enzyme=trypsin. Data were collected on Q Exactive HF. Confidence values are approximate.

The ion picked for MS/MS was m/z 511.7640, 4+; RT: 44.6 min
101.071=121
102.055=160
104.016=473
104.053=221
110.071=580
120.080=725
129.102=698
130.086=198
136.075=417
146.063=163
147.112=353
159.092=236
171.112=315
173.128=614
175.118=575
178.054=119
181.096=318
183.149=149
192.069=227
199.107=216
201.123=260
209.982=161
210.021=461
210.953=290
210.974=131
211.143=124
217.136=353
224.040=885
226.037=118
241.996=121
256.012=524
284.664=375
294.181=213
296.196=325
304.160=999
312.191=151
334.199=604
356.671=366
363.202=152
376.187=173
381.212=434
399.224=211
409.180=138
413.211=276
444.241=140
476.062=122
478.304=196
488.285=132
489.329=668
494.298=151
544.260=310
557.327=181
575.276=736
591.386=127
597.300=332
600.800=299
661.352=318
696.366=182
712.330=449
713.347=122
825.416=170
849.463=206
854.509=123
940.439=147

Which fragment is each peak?
mz,ion
175.118,y1 +R
304.160,y2 +E
575.276,y5 +GVD
712.330,y6 +H
356.671,y6^2
825.416,y7 +L
413.211,y7^2
940.439,y8 +D
544.260,y9^2 +F
600.800,y10^2 +L
597.300,b5-NH3
696.366,b6-NH3
101.071,a1
376.187,LFD internal
409.180,HGVD internal
488.285,KPYV internal
102.055,imm E
104.053,imm M
110.071,imm H
120.080,imm F
136.075,imm Y

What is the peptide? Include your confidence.
- QPKPYVMLFDLHGVDER [confident]

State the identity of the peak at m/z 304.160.
Assignment for m/z 304.160: y2, i.e. the last 2 residues (ER), charge 1+.